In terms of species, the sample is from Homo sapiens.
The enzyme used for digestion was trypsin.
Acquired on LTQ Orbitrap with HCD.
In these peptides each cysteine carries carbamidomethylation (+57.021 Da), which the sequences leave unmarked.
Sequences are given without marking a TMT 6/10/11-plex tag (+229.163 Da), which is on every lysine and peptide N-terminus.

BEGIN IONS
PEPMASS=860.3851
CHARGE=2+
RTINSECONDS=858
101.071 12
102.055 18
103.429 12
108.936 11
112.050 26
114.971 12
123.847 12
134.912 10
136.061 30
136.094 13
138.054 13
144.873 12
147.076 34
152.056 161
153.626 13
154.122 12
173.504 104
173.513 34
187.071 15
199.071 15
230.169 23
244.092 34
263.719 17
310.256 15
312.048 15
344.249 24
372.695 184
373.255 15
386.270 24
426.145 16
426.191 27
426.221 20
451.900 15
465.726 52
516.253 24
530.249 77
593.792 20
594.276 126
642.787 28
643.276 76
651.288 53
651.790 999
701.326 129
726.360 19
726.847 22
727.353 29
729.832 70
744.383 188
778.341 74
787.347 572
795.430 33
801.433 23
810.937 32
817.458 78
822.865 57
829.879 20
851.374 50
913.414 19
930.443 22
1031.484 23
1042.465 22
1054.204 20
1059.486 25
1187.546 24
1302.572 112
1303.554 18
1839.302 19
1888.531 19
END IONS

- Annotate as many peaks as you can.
  101.071: immonium Q
102.055: immonium E
147.076: y(2)
187.071: int EG
230.169: tag ion
244.092: y(3)-H2O
386.270: b(1)
465.726: b(7)^2
530.249: b(8)^2
594.276: b(9)^2
642.787: b(10)-H2O^2
651.790: b(10)^2
701.326: b(11)^2
727.353: b(5)-NH3
729.832: b(12)^2
744.383: b(5)
778.341: b(13)-H2O^2
787.347: b(13)^2
822.865: b(14)^2
851.374: precursor-H2O^2
913.414: b(7)-NH3
930.443: b(7)
1042.465: b(8)-NH3
1059.486: b(8)
1187.546: b(9)
1302.572: b(10)

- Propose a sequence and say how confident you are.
  REGGDGEEQDVGDAG
How sure: almost certain, 99%